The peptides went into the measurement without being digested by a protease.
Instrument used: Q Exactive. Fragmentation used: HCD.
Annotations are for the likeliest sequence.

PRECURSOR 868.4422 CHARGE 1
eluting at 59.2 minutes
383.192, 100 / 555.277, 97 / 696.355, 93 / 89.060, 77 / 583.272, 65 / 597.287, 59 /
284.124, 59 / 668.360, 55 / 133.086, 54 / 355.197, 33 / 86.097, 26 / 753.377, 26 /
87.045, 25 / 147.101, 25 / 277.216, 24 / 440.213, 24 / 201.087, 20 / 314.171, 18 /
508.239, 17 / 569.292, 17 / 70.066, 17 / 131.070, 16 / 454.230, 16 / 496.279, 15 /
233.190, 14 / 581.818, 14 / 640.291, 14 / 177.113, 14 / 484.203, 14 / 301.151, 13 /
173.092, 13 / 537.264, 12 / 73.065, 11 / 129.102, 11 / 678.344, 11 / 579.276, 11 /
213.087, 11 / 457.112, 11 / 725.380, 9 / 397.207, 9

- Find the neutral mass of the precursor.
  A neutral mass of 867.435 Da follows from (m/z − 1.00728) × 1.

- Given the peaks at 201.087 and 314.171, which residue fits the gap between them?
  For a gap of 113.084, the match is leucine or isoleucine (L/I), with residue mass 113.084.

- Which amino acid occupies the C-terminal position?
  Proline [P].

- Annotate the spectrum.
  70.066	imm(P)
86.097	imm(L/I)
173.092	y2
201.087	b2
213.087	PD internal
284.124	PDA internal
314.171	b3
383.192	PDAV internal
397.207	LPDA internal
440.213	y5-H2O
508.239	b5-H2O
537.264	y6-H2O
555.277	y6
569.292	a6
579.276	b6-H2O
597.287	b6
668.360	y7
678.344	b7-H2O
696.355	b7
725.380	a8
753.377	b8

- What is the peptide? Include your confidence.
    AELPDAVGP | very strong, 99%